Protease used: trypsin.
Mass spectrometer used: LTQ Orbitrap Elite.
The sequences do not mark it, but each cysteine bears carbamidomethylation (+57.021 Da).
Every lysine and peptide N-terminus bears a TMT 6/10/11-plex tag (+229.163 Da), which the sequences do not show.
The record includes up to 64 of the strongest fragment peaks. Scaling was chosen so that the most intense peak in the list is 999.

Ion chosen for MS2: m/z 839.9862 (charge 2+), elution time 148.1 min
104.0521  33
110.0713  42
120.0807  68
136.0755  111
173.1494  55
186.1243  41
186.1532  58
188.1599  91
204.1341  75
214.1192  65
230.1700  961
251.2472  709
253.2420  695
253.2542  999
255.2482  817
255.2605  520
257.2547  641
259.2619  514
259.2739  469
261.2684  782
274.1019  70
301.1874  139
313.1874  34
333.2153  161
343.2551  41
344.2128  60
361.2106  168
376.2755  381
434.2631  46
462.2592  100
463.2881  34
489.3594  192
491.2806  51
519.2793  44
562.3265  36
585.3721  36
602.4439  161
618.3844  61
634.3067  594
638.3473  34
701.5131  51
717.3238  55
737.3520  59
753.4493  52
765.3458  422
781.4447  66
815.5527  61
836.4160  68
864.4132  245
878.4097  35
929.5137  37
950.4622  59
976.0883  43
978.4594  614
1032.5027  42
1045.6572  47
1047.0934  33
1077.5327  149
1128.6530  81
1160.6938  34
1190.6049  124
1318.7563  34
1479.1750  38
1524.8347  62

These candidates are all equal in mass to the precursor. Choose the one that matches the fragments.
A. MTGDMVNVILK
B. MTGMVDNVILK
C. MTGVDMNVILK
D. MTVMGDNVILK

Answer: A
The counts of b and y ions that match are 17 for A, 14 for B, 14 for C and 12 for D.

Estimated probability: 0.99
Fragment assignments:
376.2755  y1
489.3594  y2
602.4439  y3
701.5131  y4
815.5527  y5
1045.6572  y7
1160.6938  y8
1318.7563  y10
361.2106  b1
462.2592  b2
519.2793  b3
634.3067  b4
765.3458  b5
864.4132  b6
978.4594  b7
1077.5327  b8
1190.6049  b9
333.2153  a1
434.2631  a2
491.2806  a3
737.3520  a5
836.4160  a6
950.4622  a7
274.1019  int(TGD)
313.1874  int(VNV)
104.0521  M immonium
230.1700  whole tag